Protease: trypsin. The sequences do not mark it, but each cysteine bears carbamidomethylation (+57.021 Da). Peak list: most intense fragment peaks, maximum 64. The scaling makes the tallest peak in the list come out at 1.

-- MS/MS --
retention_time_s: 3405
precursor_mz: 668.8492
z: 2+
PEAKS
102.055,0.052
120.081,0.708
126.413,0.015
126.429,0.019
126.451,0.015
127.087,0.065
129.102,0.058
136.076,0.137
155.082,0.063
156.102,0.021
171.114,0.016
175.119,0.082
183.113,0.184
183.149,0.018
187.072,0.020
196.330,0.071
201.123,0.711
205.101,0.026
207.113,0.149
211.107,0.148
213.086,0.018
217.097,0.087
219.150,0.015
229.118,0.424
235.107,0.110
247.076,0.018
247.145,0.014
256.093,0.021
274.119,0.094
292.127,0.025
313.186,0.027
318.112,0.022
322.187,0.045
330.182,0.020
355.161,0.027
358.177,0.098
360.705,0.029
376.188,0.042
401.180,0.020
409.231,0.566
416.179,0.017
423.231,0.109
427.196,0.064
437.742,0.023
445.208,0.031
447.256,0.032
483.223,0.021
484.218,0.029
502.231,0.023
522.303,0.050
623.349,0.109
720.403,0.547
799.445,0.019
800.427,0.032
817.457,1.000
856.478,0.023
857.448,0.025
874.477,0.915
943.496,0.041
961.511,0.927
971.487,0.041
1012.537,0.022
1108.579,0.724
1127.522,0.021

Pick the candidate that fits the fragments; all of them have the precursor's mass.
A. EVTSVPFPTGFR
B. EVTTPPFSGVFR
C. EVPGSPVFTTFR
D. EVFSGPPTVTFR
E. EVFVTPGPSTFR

Answer: D, EVFSGPPTVTFR. Tally of matched b and y ions: 5 for A, 4 for B, 5 for C, 15 for D and 7 for E.

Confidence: very strong, 99%
Assignments: 102.055 [a1] | 120.081 [imm. F] | 127.087 [GP-CO internal] | 155.082 [GP internal] | 175.119 [y1] | 201.123 [a2] | 207.113 [FS-CO internal] | 211.107 [b2-H2O] | 217.097 [FS-H2O internal] | 219.150 [VF-CO internal] | 229.118 [b2] | 235.107 [FS internal] | 247.145 [VF internal] | 274.119 [FSG-H2O internal] | 292.127 [FSG internal] | 322.187 [y2] | 358.177 [b3-H2O] | 360.705 [y6^2] | 376.188 [b3] | 409.231 [y7^2] | 423.231 [y3] | 437.742 [y8^2] | 445.208 [b4-H2O] | 502.231 [b5-H2O] | 522.303 [y4] | 623.349 [y5] | 720.403 [y6] | 799.445 [y7-H2O] | 800.427 [y7-NH3] | 817.457 [y7] | 857.448 [y8-NH3] | 874.477 [y8] | 943.496 [y9-H2O] | 961.511 [y9] | 1108.579 [y10]